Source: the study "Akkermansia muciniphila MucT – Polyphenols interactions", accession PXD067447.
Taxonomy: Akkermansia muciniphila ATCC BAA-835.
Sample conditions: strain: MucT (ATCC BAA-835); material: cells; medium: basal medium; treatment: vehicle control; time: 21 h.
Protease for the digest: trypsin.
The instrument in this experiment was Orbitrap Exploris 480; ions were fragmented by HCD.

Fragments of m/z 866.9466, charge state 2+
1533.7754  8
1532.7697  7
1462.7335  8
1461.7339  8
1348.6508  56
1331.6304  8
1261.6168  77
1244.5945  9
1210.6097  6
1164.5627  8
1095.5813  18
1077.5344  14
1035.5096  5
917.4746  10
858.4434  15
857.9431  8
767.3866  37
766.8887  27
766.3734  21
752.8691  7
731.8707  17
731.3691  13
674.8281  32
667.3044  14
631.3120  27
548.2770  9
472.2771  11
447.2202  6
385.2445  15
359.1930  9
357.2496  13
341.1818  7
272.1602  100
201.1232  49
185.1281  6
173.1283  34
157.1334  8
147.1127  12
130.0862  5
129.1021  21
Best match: SIAISPSPFRETGNEK [almost certain]
Monoisotopic mass: 1731.8792 Da | Precursor mass error: -0.3 ppm | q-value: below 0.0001 | Organism: Akkermansia muciniphila | Neutral mass: 1731.879 Da | Order not shown by the fragments: S1-I2, P8-T12, G13-E15
Annotated peaks: b3+ = 272.16, y11+ = 1261.62, y12+ = 1348.65, b2+ = 201.12, y14++ M+1 = 767.39, a2+ = 173.13, y12++ = 674.83, y14++ = 766.89, y11++ = 631.31, y1-H2O+ = 129.10, y13++ M+1 = 731.87, b4+ = 385.24, precursor-H2O++ M+1 = 858.44, y9+ = 1077.53, y13++ = 731.37, a4+ = 357.25, y1+ = 147.11, b5+ = 472.28, y11-NH3+ = 1244.59, y13+ M+1 = 1462.73, y13+ = 1461.73, y12-NH3+ = 1331.63, precursor-H2O++ = 857.94, int(IA-CO) = 157.13, y10+ = 1164.56, y14+ M+1 = 1533.78, y14+ = 1532.77, int(IA) = 185.13, y4+ = 447.22, y1-NH3+ = 130.09